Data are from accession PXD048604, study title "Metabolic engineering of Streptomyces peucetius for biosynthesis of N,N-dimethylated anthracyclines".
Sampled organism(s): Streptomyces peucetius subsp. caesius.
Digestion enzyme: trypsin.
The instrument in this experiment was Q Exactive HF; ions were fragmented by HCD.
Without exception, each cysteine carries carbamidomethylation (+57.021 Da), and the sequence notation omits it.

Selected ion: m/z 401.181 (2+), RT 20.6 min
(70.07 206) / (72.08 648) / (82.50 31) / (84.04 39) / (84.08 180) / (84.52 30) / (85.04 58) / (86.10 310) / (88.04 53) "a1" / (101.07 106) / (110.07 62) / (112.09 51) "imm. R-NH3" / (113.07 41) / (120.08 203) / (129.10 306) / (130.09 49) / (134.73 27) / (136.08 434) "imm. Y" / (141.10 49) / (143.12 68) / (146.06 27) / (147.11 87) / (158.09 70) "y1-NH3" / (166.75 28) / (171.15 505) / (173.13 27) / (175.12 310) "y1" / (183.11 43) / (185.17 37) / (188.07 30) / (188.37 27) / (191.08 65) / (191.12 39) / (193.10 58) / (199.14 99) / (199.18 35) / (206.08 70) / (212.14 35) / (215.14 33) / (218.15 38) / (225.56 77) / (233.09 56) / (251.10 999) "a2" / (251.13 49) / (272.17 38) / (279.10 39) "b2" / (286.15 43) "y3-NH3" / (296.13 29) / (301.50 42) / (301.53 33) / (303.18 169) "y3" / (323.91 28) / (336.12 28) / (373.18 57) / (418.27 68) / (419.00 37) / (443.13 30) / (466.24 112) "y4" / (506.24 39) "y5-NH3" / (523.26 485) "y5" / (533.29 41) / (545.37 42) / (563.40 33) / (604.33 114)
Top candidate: DYGYGAR [highly likely]
Formula: C35H48N10O12
Calculated mass: 800.3453 Da
Matched intensity: 38%
Bond coverage: 4 of 6
Protein: Penicillin acylase family protein (OGH68_15010, A0ABY6I9K5)
Position in protein: 601-607
Protein's organism: Streptomyces peucetius
Order taken from the database: D1-Y2, G5-A6